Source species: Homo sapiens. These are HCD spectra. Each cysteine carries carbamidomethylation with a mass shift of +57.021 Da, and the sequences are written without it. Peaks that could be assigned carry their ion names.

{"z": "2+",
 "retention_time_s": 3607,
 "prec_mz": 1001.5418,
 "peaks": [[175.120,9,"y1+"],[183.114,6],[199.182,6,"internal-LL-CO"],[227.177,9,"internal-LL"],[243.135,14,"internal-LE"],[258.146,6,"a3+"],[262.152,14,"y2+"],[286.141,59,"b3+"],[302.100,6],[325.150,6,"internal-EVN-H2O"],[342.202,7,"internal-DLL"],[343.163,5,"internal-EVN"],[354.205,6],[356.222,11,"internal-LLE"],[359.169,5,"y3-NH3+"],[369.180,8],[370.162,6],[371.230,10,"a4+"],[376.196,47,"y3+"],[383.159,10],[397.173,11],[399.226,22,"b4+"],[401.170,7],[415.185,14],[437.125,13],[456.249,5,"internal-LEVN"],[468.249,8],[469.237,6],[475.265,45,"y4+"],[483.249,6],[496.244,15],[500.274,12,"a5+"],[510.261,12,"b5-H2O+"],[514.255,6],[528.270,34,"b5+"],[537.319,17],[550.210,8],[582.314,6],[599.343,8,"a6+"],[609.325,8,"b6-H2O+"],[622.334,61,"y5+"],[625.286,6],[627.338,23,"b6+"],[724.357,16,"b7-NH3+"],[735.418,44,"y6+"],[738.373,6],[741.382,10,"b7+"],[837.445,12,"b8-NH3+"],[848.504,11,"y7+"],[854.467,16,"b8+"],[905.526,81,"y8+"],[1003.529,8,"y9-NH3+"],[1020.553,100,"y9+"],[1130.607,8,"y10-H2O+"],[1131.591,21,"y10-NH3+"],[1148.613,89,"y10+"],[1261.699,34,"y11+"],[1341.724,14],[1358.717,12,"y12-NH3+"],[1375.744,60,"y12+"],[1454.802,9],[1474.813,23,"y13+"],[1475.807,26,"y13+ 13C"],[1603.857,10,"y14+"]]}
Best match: GDLLEVNLQN(deam)GILFVNSR - very strong, 99%
PTMs: deamidation on N10
Elemental formula: C88H144N24O29
Calculated monoisotopic mass: 2001.0531 Da
Precursor mass error: +8.0 ppm
Matched intensity: 84%
Neutral mass: 2001.069 Da
Residues whose order the peaks leave open: G1-L3